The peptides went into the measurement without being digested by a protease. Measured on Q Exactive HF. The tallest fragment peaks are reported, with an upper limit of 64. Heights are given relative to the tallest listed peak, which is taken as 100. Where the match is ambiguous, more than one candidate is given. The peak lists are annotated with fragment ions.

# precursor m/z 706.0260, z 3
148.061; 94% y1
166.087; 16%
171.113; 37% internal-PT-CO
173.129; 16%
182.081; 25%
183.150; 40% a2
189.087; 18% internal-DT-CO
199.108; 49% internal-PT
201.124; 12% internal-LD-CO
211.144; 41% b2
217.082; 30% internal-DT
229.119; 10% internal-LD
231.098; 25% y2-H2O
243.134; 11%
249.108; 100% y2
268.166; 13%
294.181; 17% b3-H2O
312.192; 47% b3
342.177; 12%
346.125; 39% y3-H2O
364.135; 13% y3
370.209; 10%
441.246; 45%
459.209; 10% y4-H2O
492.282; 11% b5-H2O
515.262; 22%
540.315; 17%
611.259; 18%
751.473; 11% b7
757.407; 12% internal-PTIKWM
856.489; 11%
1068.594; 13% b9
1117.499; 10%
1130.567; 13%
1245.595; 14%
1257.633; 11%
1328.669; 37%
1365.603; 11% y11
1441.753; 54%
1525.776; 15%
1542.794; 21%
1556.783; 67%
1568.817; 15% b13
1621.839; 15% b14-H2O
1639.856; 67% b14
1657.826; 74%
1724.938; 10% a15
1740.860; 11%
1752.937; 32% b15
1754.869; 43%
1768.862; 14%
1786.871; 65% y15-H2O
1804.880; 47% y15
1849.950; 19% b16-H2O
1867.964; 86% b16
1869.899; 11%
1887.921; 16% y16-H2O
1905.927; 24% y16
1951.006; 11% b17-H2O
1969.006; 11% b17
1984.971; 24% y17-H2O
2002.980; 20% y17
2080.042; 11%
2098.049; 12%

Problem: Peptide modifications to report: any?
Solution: No, none to report.

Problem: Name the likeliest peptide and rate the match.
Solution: LPTPTIKWMKNEEALDTE (99%)

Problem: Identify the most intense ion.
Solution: Peak m/z 249.108 -> y2: the last 2 residues (TE), charge 1+.